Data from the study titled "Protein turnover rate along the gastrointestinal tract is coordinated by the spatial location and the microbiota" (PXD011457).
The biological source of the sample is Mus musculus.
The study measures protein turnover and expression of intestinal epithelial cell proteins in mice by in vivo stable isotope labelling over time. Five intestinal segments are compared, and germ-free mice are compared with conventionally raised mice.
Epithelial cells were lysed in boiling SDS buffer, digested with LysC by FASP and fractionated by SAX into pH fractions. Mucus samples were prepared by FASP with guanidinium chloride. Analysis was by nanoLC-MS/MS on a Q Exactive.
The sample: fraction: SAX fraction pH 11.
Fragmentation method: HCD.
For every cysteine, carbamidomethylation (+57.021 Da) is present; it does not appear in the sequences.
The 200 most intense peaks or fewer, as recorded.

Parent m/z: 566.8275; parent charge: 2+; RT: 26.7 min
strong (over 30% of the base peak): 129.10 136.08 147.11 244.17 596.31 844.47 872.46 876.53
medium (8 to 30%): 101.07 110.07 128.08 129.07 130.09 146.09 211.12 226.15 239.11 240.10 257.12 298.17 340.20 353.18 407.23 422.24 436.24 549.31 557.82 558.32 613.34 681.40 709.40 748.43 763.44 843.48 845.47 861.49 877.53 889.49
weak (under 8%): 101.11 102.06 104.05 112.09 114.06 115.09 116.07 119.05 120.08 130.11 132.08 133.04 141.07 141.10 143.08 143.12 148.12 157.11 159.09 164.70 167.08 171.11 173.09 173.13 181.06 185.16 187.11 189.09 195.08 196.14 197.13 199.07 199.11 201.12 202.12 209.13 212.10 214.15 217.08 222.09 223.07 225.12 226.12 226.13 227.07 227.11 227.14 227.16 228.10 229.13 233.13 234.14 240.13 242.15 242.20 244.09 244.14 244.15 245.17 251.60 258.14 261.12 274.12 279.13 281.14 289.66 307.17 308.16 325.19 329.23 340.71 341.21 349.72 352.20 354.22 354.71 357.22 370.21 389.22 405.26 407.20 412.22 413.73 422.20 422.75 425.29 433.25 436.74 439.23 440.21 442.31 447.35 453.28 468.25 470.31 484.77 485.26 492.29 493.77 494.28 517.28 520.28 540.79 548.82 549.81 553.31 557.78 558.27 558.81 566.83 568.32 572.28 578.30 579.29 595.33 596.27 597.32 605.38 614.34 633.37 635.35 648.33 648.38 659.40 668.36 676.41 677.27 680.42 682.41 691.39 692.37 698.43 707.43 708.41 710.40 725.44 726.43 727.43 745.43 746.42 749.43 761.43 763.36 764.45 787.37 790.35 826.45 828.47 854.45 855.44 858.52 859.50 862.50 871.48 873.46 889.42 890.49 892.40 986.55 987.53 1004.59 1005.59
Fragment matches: 147.11 (y1 +K), 244.17 (y2 +P), 407.23 (y3 +Y), 676.41 (y5 +RI), 763.44 (y6 +S), 876.53 (y7 +L), 1004.59 (y8 +Q), 257.12 (b2 +QQ), 370.21 (b3 +L), 613.34 (b5 +SR), 307.17 (b5^2), 726.43 (b6 +I), 889.49 (b7 +Y), 493.77 (b8^2 +P), 129.10 (y1-H2O), 130.09 (y1-NH3), 226.15 (y2-H2O), 227.14 (y2-NH3), 389.22 (y3-H2O), 745.43 (y6-H2O), 746.42 (y6-NH3), 858.52 (y7-H2O), 859.50 (y7-NH3), 494.28 (y8-NH3^2), 239.11 (b2-H2O), 240.10 (b2-NH3), 352.20 (b3-H2O), 353.18 (b3-NH3), 439.23 (b4-H2O), 440.21 (b4-NH3), 595.33 (b5-H2O), 596.31 (b5-NH3), 298.17 (b5-H2O^2), 708.41 (b6-H2O), 709.40 (b6-NH3), 354.71 (b6-H2O^2), 871.48 (b7-H2O), 872.46 (b7-NH3), 436.24 (b7-H2O^2), 484.77 (b8-H2O^2), 485.26 (b8-NH3^2), 101.07 (a1), 229.13 (a2), 698.43 (a6), 861.49 (a7), 557.82 (precursor-H2O^2), 566.83 (precursor^2), 173.13 (int LS-CO), 201.12 (int LS), 214.15 (int QL-CO), 226.13 (int SR-H2O), 233.13 (int YP-CO), 242.15 (int QL), 244.14 (int SR), 261.12 (int YP), 357.22 (int LSR), 433.25 (int RIY), 470.31 (int LSRI), 520.28 (int SRIY), 101.11 (K immonium), 112.09 (R-NH3 immonium), 136.08 (Y immonium), 130.11 (y1-H2O 13C), 148.12 (y1 13C), 245.17 (y2 13C), 436.74 (b7-H2O^2 13C), 597.32 (b5-NH3 13C), 614.34 (b5 13C), 710.40 (b6-NH3 13C), 727.43 (b6 13C), 764.45 (y6 13C), 862.50 (a7 13C), 873.46 (b7-NH3 13C), 877.53 (y7 13C), 890.49 (b7 13C), 1005.59 (y8 13C)
Candidates:
* QQLSRIYPK, probability 0.99
Elemental formula: C51H85N15O14; Calculated mass: 1131.6400 Da; Bonds covered: 8 of 8; Protein: 1-phosphatidylinositol 4,5-bisphosphate phosphodiesterase beta-3 (Plcb3, P51432); Position in protein: 643-651; Organism: Mus musculus; Observed mass: 1131.640 Da